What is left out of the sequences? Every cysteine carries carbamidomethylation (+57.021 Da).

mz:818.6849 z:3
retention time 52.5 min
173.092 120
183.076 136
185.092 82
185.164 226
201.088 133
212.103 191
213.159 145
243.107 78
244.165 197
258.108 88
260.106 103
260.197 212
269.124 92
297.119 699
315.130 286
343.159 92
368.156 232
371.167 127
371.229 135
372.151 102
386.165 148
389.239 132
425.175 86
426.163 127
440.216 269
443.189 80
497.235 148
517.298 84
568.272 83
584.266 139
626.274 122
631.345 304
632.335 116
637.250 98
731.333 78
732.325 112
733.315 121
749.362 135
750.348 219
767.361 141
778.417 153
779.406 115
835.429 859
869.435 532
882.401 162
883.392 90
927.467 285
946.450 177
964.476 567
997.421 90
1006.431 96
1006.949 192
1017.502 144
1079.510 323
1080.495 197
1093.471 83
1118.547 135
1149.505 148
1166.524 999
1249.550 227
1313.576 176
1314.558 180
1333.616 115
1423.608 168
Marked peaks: 260.197 -> y2; 389.239 -> y3; 517.298 -> y4; 631.345 -> y5; 778.417 -> y6; 835.429 -> y7; 964.476 -> y8; 1079.510 -> y9; 1166.524 -> y10; 1313.576 -> y11; 1006.431 -> y17++; 201.088 -> b2; 315.130 -> b3; 386.165 -> b4; 443.189 -> b5; 767.361 -> b8; 882.401 -> b9; 371.229 -> y3-H2O; 946.450 -> y8-H2O; 1149.505 -> y10-NH3; 1423.608 -> y12-H2O; 997.421 -> y17-H2O++; 183.076 -> b2-H2O; 297.119 -> b3-H2O; 368.156 -> b4-H2O; 425.175 -> b5-H2O; 426.163 -> b5-NH3; 637.250 -> b7-NH3; 749.362 -> b8-H2O; 750.348 -> b8-NH3; 173.092 -> a2; 212.103 -> int. PN; 243.107 -> int. NQ; 258.108 -> int. QE; 260.106 -> int. MQ; 269.124 -> int. GPN; 343.159 -> int. NLD; 372.151 -> int. NQE; 440.216 -> int. PNLD
Call: EANAGPNLDMQM[+15.9949]SDEGFNQEIK, 80% or EANAGPNLDM[+15.9949]QMSDEGFNQEIK, 5%
Organism: Sordaria macrospora; Measured neutral mass: 2453.033 Da

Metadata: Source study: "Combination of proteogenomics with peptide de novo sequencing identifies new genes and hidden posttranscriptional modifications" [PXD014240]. Organism of origin: Sordaria macrospora. Experimental condition: strain: R19027 (wild type); genotype: wild type; genome: PRJNA391581; material: mycelium; time: 7 days; medium: BMM liquid medium; method: trypsin digestion, pH 8. Peptides were generated by digestion with trypsin.